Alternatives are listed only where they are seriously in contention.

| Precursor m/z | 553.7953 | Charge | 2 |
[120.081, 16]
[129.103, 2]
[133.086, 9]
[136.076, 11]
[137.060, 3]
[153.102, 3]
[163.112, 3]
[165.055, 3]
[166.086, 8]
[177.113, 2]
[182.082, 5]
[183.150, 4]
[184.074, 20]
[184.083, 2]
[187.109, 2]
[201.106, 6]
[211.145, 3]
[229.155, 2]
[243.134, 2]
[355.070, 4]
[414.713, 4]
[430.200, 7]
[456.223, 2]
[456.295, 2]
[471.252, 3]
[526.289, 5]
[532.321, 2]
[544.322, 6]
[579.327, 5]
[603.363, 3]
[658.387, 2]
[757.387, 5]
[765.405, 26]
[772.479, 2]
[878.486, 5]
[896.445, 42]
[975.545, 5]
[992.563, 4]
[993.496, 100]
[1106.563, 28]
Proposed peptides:
#1 LPMWRVSAF (99%)
Modifications: none
Calculated monoisotopic mass: 1105.5743 Da
Precursor mass error: +1.6 ppm
Matched intensity: 58%
Bond coverage: 5 of 8
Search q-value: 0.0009
Taxon: Homo sapiens
Measured neutral mass: 1105.576 Da
Order not shown by the fragments: R5-A8
Labelled peaks:
y1 166.086
y5 579.327
y6 765.405
y7 896.445
y8 993.496
b2 211.145
b8++ 471.252
a2 183.150
internal VS 187.109
internal PMWRVS 757.387
Imm-F 120.081

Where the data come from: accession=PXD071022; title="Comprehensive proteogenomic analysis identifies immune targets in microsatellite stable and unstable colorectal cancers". The sample was taken from Homo sapiens. Experimental condition: material: primary tumor tissue (colon); clinical group: colorectal adenocarcinoma; extract: HLA class I peptides (W6/32 immunoprecipitation). No enzymatic digestion preceded the measurement of these peptides. Instrument of acquisition: Orbitrap Ascend.